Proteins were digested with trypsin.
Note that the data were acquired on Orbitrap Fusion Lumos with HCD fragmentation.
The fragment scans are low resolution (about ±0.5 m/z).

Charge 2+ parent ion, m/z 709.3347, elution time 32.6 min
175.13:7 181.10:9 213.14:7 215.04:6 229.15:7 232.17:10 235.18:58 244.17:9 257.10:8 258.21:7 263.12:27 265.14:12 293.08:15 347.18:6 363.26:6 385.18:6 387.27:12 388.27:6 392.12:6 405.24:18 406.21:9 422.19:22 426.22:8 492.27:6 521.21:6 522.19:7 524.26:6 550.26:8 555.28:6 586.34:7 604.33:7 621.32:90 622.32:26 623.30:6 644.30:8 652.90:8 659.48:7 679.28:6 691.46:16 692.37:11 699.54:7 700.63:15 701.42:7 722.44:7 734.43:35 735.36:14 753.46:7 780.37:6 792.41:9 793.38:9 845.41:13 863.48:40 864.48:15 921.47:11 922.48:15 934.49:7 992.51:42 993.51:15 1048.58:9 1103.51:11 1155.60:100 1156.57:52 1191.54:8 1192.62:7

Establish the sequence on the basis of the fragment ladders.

Precursor m/z 709.3347 at 2+ works out to 1416.655 Da neutral mass.

Series: y; read from: C-terminus; start: water plus a proton (19.018):
y1 175.13: +156.11 = R
y2 232.17: +57.04 = G
y4 524.26: +292.09 = a gap consistent with E + Y
y5 621.32: +97.06 = P
y6 734.43: +113.11 = L/I
y7 863.48: +129.05 = E
y8 992.51: +129.03 = E
y9 1155.60: +163.09 = Y
From: last y ion; to: whole peptide (MH+); difference: 262.06 = a gap consistent with D + F, or D + M(+15.99), or M + M, or V + Y

b ladder, starting at 1.007 for a proton, read from the N-terminus:
b2 263.12: +262.11 = a gap consistent with D + F, or D + M(+15.99), or M + M, or V + Y
b3 426.22: +163.10 = Y
b4 555.28: +129.06 = E

These steps get as far as [262.11 Da]YEELP[292.09 Da]GR, leaving the gaps open. Mass does not tell L from I, so L stands for either.

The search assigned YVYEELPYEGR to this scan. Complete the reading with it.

262.11 = YV (calculated 262.132)
292.09 = YE (calculated 292.106)
Its calculated mass is 1416.656 Da, and the precursor gives 1416.655.

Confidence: secure, 99%
Fragment matches:
- y1, 175.13
- y2, 232.17
- a2, 235.18
- b2, 263.12
- b3, 426.22
- y4, 524.26
- b4, 555.28
- y5-NH3, 604.33
- y5, 621.32
- y5 isotope, 622.32
- parent-H2O++, 700.63
- y6, 734.43
- y6 isotope, 735.36
- b6-NH3, 780.37
- y7-H2O, 845.41
- y7, 863.48
- y7 isotope, 864.48
- y8, 992.51
- y8 isotope, 993.51
- y9, 1155.60
- y9 isotope, 1156.57